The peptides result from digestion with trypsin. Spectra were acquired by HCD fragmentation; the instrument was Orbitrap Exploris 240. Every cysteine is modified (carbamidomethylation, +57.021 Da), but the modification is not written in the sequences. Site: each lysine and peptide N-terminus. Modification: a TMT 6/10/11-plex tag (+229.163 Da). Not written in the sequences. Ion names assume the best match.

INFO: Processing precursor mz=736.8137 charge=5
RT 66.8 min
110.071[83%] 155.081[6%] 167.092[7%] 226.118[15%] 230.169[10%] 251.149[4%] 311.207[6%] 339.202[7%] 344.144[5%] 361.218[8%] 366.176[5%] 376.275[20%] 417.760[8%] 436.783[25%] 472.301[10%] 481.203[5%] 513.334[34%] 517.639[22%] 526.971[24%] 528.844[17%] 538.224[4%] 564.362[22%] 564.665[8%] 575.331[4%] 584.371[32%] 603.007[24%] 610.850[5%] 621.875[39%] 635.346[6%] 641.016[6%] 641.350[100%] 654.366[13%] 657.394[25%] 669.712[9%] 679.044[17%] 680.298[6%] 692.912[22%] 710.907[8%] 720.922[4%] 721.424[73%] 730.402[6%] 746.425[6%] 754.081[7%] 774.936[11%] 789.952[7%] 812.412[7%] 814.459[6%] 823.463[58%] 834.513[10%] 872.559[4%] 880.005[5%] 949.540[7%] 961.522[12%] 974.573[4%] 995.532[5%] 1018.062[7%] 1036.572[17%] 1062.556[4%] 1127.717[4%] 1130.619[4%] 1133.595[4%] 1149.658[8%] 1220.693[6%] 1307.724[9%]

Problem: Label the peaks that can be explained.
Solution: H immonium at 110.071, int(PG) at 155.081, int(PGA) at 226.118, whole tag at 230.169, int(HL) at 251.149, int(LPGA) at 339.202, int(LDD) at 344.144, y_4^2 at 361.218, int(HLD) at 366.176, y_1 at 376.275, y_5^2 at 417.760, b_4^2 at 436.783, b_5^2 at 472.301, int(HLDD) at 481.203, y_2 at 513.334, b_12^3 at 526.971, b_6^2 at 528.844, b_7^2 at 564.362, b_13^3 at 564.665, y_8^2 at 575.331, y_3 at 584.371, b_14^3 at 603.007, y_9^2 at 610.850, b_8^2 at 621.875, b_15^3 at 641.350, y_10^2 at 654.366, b_9^2 at 657.394, b_16^3 at 679.044, b_10^2 at 692.912, y_11^2 at 710.907, y_4 at 721.424, b_18^3 at 730.402, y_12^2 at 746.425, b_19^3 at 754.081, y_13^2 at 774.936, b_12^2 at 789.952, y_14-18^2 at 814.459, y_14^2 at 823.463, y_5 at 834.513, b_4 at 872.559, y_15^2 at 880.005, y_6 at 949.540, b_15^2 at 961.522, b_16^2 at 1018.062, y_7 at 1036.572, b_7 at 1127.717, b_19^2 at 1130.619, y_8 at 1149.658, y_9 at 1220.693, y_10 at 1307.724

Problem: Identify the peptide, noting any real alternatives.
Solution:
  KVADALAS(+27.99)AAGHLDDLPGALSALSDLHAHK (0.90)

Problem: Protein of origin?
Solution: Hemoglobin subunit alpha (Hba, P01942), residues 62 to 91.

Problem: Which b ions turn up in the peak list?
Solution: b4, b5, b6, b7, b8, b9, b10, b12, b13, b14, b15, b16, b18 and b19.

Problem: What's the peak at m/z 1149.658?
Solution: The ion y_8 accounts for m/z 1149.658: the last 8 residues (LSDLHAHK), charge 1+.

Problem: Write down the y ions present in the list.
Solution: y1, y2, y3, y4, y5, y6, y7, y8, y9, y10, y11, y12, y13, y14 and y15.